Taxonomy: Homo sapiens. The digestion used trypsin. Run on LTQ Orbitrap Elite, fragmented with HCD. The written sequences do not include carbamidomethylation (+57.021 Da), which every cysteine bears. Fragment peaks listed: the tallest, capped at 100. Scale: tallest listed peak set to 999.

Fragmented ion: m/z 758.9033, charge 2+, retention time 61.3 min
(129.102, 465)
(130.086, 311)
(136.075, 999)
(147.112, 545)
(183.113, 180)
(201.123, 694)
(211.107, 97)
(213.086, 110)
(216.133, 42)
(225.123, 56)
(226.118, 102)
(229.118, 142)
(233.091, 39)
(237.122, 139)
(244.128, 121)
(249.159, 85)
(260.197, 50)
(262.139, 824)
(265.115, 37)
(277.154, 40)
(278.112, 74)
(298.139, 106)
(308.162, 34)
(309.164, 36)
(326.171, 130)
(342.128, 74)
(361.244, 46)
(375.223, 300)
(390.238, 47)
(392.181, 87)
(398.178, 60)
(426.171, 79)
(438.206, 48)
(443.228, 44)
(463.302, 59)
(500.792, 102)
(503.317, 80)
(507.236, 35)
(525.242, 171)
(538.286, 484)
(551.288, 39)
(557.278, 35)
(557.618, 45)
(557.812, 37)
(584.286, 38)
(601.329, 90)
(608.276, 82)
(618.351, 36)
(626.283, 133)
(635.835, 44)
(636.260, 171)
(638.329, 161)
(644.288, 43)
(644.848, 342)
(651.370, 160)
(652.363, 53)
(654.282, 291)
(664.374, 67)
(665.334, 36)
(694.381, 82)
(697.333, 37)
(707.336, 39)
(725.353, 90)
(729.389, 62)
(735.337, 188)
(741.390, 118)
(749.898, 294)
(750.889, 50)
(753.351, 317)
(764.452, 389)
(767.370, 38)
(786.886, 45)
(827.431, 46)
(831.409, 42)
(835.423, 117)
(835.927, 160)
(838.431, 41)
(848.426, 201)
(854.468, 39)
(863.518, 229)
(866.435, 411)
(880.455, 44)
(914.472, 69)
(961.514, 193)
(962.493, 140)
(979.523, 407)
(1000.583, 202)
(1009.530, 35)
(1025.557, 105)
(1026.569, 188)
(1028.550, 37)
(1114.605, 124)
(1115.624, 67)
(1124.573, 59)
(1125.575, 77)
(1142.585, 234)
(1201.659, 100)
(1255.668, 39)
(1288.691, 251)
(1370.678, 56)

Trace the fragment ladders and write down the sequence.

The uncharged mass of the precursor at m/z 758.9033 (2+) is 1515.792 Da.

y-ion ladder, read starting at the C-terminus, from H2O plus a proton (19.018):
y1 147.112: +128.094 = K
y2 262.139: +115.027 = D
y3 375.223: +113.084 = L/I
y4 538.286: +163.063 = Y
y5 651.370: +113.084 = L/I
y6 764.452: +113.082 = L/I
y7 863.518: +99.066 = V
y8 1000.583: +137.065 = H
y10 1201.659: +201.076 = maybe N + S; order not shown
y11 1288.691: +87.032 = S
Going from the last y ion to the whole peptide (MH+): 228.11 = maybe D + L/I, or E + V, or M + P; order not shown

Start at 1.007 (a proton) and follow the b series from the N-terminus:
b2 229.118: +228.111 = maybe D + L/I, or E + V, or M + P; order not shown
b? 654.282: +425.164 = residues left unassigned
b? 753.351: +99.069 = V
b? 866.435: +113.084 = L/I
b? 979.523: +113.088 = L/I
b? 1142.585: +163.062 = Y
b? 1255.668: +113.083 = L/I
b? 1370.678: +115.010 = D
From the final b ion to the full peptide (MH+, water subtracted): 128.11 = K

The steps fix <228.111>S<201.076>HVLLYLDK, where a mass stands for residues that they leave open. Read L as L or I.

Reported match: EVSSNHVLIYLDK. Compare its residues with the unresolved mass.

The gap of 228.111 is EV, calculated 228.111.
The gap of 201.076 is SN, calculated 201.075.
The whole peptide comes to 1515.793 Da, against 1515.792 measured.

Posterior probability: 99%
Identified fragments:
m/z 129.102: y1-H2O
m/z 130.086: y1-NH3
m/z 136.075: imm. Y
m/z 147.112: y1
m/z 201.123: a2
m/z 211.107: b2-H2O
m/z 229.118: b2
m/z 244.128: y2-H2O
m/z 249.159: IY-CO internal
m/z 262.139: y2
m/z 277.154: IY internal
m/z 298.139: b3-H2O
m/z 375.223: y3
m/z 390.238: LIY internal
m/z 392.181: YLD internal
m/z 426.171: SSNH internal
m/z 438.206: SNHV internal
m/z 463.302: HVLI internal
m/z 500.792: y8^2
m/z 538.286: y4
m/z 557.812: y9^2
m/z 601.329: y10^2
m/z 635.835: y11-H2O^2
m/z 644.848: y11^2
m/z 651.370: y5
m/z 654.282: b6
m/z 694.381: y12^2
m/z 725.353: a7
m/z 735.337: b7-H2O
m/z 749.898: precursor-H2O^2
m/z 753.351: b7
m/z 764.452: y6
m/z 848.426: b8-H2O
m/z 863.518: y7
m/z 866.435: b8
m/z 961.514: b9-H2O
m/z 962.493: b9-NH3
m/z 979.523: b9
m/z 1000.583: y8
m/z 1124.573: b10-H2O
m/z 1125.575: b10-H2O 13C
m/z 1142.585: b10
m/z 1201.659: y10
m/z 1255.668: b11
m/z 1288.691: y11
m/z 1370.678: b12